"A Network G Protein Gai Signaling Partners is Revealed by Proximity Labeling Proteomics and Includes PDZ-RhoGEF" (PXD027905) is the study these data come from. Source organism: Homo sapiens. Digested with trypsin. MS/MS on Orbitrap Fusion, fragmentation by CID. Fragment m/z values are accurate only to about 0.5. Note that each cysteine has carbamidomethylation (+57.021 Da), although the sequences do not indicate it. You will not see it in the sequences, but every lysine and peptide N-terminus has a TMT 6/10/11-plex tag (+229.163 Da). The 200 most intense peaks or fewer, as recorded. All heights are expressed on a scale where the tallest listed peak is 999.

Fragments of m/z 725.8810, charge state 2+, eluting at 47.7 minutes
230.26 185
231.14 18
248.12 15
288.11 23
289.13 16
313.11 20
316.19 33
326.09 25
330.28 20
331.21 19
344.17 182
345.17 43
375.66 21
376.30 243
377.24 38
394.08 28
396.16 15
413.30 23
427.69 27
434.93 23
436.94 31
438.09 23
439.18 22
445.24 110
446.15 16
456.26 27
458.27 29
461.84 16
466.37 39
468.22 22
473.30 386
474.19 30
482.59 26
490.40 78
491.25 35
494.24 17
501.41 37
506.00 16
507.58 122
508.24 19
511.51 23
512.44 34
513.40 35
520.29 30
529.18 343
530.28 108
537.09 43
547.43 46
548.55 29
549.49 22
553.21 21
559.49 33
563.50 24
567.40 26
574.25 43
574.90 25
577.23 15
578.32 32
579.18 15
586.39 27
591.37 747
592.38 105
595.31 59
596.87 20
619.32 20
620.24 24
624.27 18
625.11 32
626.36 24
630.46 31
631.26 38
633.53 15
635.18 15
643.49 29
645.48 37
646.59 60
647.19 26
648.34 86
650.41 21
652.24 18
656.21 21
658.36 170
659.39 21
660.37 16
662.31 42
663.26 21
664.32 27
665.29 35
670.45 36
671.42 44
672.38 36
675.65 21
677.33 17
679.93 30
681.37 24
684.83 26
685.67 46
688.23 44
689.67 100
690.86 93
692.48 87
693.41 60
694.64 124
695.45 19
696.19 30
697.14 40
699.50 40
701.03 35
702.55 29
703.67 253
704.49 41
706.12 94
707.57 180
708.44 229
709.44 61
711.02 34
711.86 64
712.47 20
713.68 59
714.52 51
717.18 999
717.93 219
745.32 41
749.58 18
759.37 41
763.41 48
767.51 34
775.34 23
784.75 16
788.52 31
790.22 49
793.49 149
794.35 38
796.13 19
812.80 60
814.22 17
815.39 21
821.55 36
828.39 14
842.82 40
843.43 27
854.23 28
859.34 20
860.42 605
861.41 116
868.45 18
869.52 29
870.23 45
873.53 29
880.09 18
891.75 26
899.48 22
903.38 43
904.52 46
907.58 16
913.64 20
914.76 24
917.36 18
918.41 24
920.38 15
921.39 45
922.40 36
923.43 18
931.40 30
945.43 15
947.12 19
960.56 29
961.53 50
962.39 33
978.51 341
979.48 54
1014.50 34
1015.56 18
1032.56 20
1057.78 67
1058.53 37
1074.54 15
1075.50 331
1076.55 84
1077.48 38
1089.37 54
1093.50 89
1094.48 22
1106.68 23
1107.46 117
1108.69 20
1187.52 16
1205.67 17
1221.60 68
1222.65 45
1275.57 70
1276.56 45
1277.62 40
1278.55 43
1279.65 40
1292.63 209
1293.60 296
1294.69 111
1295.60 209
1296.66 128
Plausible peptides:
* NEGQSDTNK: near certain
Mass error: +0.6 ppm
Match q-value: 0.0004
Protein match: Probable helicase senataxin (SETX, Q7Z333)
Species: Homo sapiens
Precursor neutral mass: 1449.747 Da
Stretches of unproven order: none
What each peak is:
717.18 → prec-18^2
591.37 → y3
860.42 → b6
473.30 → b2
978.51 → y7
1075.50 → b8
376.30 → y1
344.17 → b1
658.36 → b4
793.49 → y5
1107.46 → y8
861.41 → b6 iso1
445.24 → a2
530.28 → b3
592.38 → y3 iso1
1076.55 → b8 iso1
490.40 → y2
979.48 → y7 iso1
904.52 → y6-17
745.32 → b5
377.24 → y1 iso1
794.35 → y5 iso1
491.25 → y2 iso1
316.19 → a1
474.19 → b2 iso1
960.56 → y7-18
456.26 → b2-17
843.43 → b6-17
659.39 → b4 iso1